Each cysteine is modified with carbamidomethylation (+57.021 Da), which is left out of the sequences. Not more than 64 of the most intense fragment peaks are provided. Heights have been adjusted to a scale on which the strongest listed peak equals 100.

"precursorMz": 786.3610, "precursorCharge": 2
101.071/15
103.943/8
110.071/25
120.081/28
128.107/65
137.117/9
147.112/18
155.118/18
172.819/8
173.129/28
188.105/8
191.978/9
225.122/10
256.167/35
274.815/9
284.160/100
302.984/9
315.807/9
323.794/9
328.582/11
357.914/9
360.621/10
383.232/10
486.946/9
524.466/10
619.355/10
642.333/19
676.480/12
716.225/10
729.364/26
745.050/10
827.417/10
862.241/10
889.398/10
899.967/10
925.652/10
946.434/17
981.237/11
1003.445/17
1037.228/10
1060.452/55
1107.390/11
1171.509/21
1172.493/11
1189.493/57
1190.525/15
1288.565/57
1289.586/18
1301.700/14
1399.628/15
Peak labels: b2 284.160, a1 128.107, y11 1189.493, y12 1288.565, y10 1060.452, a2 256.167, F immonium 120.081, y6 729.364, y5 642.333, y1 147.112, y9 1003.445, Q immonium 101.071, y7 889.398, b3 383.232
Leading candidate: [+42.0106]-LQVEGGGCSGFQYK, confident
PTMs: acetylation on the N-terminus
Chemical formula: C68H102N18O23S
Intensity explained: 54%
From protein: Iron-sulfur cluster assembly 2 homolog, mitochondrial (ISCA2, Q86U28)
Organism: Homo sapiens
Neutral mass: 1570.707 Da
Order not fixed by the main ion series: L1-Q2, G10-Y13

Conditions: Species of origin: Homo sapiens. Proteins were proteolysed with trypsin. Dissociation method: HCD.